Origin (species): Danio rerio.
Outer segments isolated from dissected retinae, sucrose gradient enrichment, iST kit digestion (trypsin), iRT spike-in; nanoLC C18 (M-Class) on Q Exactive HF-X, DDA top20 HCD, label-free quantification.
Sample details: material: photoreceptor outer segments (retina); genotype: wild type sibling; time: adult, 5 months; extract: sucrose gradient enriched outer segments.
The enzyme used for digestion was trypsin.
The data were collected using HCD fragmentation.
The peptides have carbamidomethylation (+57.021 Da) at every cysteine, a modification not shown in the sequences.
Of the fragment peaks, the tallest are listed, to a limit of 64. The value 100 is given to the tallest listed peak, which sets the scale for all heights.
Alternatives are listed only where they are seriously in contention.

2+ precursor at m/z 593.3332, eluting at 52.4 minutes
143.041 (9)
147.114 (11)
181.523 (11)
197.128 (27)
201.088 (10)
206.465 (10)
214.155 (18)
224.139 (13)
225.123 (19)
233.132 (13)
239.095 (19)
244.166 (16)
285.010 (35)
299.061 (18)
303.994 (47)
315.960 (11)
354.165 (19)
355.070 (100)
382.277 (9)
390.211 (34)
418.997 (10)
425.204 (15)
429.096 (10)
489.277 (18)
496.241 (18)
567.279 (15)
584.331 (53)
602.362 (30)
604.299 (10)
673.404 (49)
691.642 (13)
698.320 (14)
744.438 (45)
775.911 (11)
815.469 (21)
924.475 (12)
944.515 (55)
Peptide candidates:
1. QLEAAALVSQR (confident, 99%)
Elemental formula: C50H88N16O17 | Share of listed intensity explained: 51% | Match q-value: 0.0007 | From protein: Drebrin-like b isoform X3 (dbnlb, A0A8M2BES7) | Position in protein: 251-261 | Residues whose order the peaks leave open: Q1-L2, S9-R11
Fragment ions: {"int. EA": 201.088, "a2": 214.155, "b2-H2O": 224.139, "b2-NH3": 225.123, "b3-NH3": 354.165, "y3": 390.211, "b4-NH3": 425.204, "y4": 489.277, "b5-NH3": 496.241, "b6-NH3": 567.279, "precursor-H2O^2+": 584.331, "y5": 602.362, "y6": 673.404, "y7": 744.438, "y8": 815.469, "y9": 944.515}